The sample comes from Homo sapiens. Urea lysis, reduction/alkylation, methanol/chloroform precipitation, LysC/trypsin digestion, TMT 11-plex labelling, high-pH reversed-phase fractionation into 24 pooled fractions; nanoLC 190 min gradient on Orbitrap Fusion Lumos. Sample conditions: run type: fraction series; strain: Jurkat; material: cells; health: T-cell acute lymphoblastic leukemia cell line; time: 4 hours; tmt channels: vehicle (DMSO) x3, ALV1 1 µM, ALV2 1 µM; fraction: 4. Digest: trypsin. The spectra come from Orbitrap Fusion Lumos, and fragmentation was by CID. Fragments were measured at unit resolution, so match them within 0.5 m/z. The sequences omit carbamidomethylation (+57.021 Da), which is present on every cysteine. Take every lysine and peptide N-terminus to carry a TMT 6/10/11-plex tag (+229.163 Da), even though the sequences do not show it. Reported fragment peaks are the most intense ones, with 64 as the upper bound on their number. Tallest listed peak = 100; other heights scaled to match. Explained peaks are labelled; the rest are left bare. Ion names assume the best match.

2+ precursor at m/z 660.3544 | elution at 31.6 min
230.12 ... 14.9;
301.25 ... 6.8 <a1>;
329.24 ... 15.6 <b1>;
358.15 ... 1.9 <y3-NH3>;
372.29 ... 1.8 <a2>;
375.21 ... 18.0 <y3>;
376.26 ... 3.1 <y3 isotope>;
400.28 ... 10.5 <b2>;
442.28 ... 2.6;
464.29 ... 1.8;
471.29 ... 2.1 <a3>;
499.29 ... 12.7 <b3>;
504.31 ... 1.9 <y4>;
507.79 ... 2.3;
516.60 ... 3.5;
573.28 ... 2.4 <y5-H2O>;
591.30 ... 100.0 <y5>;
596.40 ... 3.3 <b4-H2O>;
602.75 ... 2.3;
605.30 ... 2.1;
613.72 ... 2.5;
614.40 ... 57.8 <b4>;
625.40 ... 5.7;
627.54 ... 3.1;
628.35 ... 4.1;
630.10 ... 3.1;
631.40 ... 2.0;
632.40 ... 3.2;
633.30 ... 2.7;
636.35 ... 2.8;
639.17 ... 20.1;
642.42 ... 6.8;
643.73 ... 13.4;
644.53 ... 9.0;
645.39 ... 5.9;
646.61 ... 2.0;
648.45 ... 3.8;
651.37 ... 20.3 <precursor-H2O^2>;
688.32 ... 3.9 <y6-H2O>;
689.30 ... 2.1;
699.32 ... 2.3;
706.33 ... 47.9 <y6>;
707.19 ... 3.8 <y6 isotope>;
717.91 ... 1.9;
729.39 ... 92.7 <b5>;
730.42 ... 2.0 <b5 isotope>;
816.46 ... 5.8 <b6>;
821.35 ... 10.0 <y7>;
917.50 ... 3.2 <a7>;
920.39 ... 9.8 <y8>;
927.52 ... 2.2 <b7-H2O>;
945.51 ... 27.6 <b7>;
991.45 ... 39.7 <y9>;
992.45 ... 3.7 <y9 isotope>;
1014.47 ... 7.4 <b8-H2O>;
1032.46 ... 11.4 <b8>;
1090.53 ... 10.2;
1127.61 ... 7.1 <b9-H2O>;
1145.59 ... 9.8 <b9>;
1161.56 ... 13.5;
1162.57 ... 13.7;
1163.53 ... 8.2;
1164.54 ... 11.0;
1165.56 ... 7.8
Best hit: VAVDDSESLR
ID confidence: 99%
Mods: only the fixed ones; Chemical formula: C52[13C]4H95N14[15N]O21; Precursor error: +0.8 ppm; Intensity explained: 74%; Cleavages seen: 9 of 9; Protein: Ubiquitin carboxyl-terminal hydrolase 34 (USP34, Q70CQ2); Taxon: Homo sapiens; Neutral mass: 1318.694 Da; Stretches of unproven order: none